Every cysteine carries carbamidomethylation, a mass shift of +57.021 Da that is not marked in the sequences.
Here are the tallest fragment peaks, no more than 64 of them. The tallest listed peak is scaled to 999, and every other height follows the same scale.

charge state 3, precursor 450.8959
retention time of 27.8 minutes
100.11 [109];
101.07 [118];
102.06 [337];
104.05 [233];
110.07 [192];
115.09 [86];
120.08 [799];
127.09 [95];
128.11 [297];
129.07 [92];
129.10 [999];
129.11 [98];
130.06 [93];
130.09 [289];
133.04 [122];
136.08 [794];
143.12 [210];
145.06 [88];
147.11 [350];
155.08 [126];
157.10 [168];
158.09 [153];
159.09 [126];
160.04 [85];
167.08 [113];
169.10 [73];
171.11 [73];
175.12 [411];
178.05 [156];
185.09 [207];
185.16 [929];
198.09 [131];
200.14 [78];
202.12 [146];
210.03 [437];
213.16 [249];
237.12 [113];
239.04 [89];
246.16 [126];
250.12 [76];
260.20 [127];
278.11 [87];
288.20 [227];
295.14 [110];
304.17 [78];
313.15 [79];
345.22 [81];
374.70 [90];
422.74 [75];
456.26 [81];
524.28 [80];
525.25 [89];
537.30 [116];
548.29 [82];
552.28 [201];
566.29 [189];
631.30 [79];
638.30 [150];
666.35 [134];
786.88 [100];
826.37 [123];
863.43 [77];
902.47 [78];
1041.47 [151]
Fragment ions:
  147.11 y1+ +K
  260.20 y2+ +I
  537.30 y4+ +NY
  666.35 y5+ +E
  826.37 y6+ +C
  1041.47 y8+ +SQ
  213.16 b2+ +VI
  129.10 y1-H2O+
  130.09 y1-NH3+
  185.16 a2+
  295.14 int. PSQ-H2O
  313.15 int. PSQ
  101.07 immonium Q
  102.06 immonium E
  133.04 immonium C(cam)
  136.08 immonium Y
Interpretation: VIPSQCENYIK
How sure: 99%
PTMs: only the fixed ones
Elemental formula: C59H95N15O19S
Calculated monoisotopic mass: 1349.6649 Da
Explained intensity: 41%
Backbone bonds with an ion: 7 of 10
Observed mass: 1349.666 Da

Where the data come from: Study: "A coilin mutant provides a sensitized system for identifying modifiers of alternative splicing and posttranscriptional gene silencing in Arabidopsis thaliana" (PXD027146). The biological source of the sample is Arabidopsis thaliana. Digestion protease: trypsin. The peptide ions were fragmented by HCD; the mass spectrometer was Q Exactive.